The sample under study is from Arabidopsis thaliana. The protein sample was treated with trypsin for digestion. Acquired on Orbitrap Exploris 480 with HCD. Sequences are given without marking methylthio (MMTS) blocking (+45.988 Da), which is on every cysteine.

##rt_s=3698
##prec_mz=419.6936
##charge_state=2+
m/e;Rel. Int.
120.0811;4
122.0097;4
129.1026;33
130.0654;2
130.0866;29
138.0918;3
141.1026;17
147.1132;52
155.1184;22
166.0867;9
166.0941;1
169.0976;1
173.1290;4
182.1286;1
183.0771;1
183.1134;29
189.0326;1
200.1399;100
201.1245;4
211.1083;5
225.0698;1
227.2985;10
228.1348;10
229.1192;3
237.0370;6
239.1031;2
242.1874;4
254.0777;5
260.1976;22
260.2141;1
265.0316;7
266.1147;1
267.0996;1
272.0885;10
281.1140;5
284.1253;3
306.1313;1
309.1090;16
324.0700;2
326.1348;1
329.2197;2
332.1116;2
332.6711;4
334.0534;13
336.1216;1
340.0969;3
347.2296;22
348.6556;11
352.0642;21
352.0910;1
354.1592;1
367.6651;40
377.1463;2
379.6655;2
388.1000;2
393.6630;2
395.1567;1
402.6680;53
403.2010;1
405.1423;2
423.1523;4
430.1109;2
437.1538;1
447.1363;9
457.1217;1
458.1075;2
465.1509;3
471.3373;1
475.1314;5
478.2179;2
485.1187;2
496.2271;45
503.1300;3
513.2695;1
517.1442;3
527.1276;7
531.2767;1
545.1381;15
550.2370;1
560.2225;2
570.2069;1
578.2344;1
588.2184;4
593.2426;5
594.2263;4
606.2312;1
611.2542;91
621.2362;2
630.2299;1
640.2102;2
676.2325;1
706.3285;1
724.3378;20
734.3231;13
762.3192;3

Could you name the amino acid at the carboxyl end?
Residue: lysine (K).

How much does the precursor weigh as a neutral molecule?
With 1.00728 as the proton mass, (m/z − 1.00728) × 2 = 837.373 Da.

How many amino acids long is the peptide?
Residues: 7.

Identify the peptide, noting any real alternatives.
1) NLDCSLK (confidence 99%)

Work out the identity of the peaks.
y1-H2O	129.10
y1-NH3	130.09
y1	147.11
internal SL-CO	173.13
internal SL-H2O	183.11
a2	200.14
internal SL	201.12
b2-NH3	211.11
b2	228.13
internal LD	229.12
internal CS	237.04
y2-H2O	242.19
y2	260.20
internal DC	265.03
y5++	306.13
b3-NH3	326.13
y3-H2O	329.22
internal DCS-H2O	334.05
y3	347.23
internal DCS	352.06
y6-NH3++	354.16
internal LDCS	465.15
b4-NH3	475.13
y4-H2O	478.22
y4	496.23
y5-H2O	593.24
y5-NH3	594.23
y5	611.25
y6-H2O	706.33
y6	724.34